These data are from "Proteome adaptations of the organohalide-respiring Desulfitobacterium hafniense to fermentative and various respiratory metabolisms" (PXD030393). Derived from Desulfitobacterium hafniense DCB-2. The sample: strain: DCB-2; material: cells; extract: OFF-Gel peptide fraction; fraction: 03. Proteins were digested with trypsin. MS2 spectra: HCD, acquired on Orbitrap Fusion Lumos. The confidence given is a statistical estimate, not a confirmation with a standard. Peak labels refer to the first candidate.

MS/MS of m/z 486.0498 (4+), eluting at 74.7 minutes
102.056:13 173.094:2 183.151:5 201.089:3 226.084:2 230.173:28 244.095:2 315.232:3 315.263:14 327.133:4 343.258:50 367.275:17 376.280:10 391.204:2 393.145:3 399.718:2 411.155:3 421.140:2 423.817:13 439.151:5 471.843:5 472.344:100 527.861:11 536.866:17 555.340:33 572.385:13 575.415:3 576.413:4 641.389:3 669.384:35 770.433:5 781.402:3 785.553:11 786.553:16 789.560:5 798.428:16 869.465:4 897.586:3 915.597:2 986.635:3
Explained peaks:
- y1, 376.280
- y2(2+), 367.275
- y3(2+), 423.817
- y4(2+), 472.344
- y4(3+), 315.232
- y5(2+), 536.866
- y6(2+), 572.385
- b1, 343.258
- b3, 555.340
- b4, 669.384
- b5, 798.428
- b6, 869.465
- y5-18(2+), 527.861
- b5-17, 781.402
- a1, 315.263
- a4, 641.389
- a5, 770.433
- internal-EA-28, 173.094
- internal-EA, 201.089
- internal-NE-18, 226.084
- internal-NE, 244.095
- internal-PDN, 327.133
- E immonium, 102.056
- cleaved tag, 230.173
Possible sequences:
- (+229.16)-IPDNEAEPIK(+229.16)K(+229.16) - 0.99
PTMs: a TMT 6/10/11-plex tag on the N-terminus, a TMT 6/10/11-plex tag on K10 and a TMT 6/10/11-plex tag on K11 | Theoretical neutral mass: 1940.1551 Da | Precursor error: +7.7 ppm | Bond coverage: 9 of 10 | Protein: Chaperone protein DnaK (dnaK, B8FUN4)